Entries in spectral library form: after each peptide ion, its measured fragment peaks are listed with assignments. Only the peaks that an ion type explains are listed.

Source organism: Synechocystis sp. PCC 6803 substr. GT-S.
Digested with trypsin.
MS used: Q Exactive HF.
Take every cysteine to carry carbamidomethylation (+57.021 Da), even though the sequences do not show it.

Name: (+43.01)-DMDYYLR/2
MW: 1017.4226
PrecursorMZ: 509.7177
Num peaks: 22
86.097 100 immonium L/I
88.040 23 immonium D
104.053 75 immonium M
112.087 8 immonium R-NH3
131.045 26 a1
136.076 20 immonium Y
158.092 4 y1-NH3
159.040 25 b1
175.119 37 y1
219.079 33 internal-MD-CO
247.074 22 internal-MD
271.176 5 y2-NH3
272.070 7 b2-H2O
288.203 14 y2
290.082 4 b2
405.106 7 b3
451.266 34 y3
500.708 12 prec-H2O^2
614.329 60 y4
711.348 5 y5-H2O
729.355 75 y5
860.396 21 y6
P(correct): 0.85